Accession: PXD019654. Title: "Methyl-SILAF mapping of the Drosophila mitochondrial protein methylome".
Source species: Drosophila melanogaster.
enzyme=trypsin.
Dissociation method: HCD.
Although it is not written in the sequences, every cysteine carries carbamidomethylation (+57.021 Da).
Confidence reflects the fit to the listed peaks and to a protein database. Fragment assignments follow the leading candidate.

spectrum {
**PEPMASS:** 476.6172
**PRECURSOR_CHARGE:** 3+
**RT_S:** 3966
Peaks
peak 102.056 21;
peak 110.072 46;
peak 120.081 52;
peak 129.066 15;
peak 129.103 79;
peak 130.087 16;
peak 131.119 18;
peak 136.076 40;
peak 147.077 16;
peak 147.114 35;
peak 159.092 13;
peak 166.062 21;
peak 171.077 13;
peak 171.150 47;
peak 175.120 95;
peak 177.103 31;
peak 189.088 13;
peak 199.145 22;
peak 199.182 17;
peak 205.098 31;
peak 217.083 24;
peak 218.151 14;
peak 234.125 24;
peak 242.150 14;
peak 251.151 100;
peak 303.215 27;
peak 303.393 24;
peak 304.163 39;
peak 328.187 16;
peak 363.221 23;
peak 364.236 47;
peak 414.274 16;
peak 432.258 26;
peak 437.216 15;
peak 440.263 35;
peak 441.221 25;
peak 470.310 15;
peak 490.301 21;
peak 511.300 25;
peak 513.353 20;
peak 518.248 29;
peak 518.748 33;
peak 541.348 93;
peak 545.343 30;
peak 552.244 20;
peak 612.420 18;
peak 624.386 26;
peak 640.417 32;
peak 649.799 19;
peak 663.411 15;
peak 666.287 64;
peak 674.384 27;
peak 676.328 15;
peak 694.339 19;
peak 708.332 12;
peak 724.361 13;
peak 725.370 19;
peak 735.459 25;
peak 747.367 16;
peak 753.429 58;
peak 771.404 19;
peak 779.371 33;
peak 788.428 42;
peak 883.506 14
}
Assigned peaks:
ion	m/z
y1 +R	175.120
y2 +K	303.215
y3 +E	432.258
y4 +I	545.343
y5 +E	674.384
y6 +N	788.428
b4	470.310
b5 +A	541.348
b6 +V	640.417
b8 +NE	883.506
y6-NH3	771.404
a5	513.353
a6	612.420
immonium E	102.056
Interpretation: RLVTAVNEIEKR (confident, 99%)
Mods: none
Chemical formula: C61H110N20O19
Theoretical neutral mass: 1426.8256 Da
Error: +2.9 ppm
Matched intensity: 25%
Backbone bonds with an ion: 8 of 11
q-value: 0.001
Protein: Arginine kinase 1 (Argk1, P48610)
Measured neutral mass: 1426.830 Da
Order not shown by the fragments: R1-T4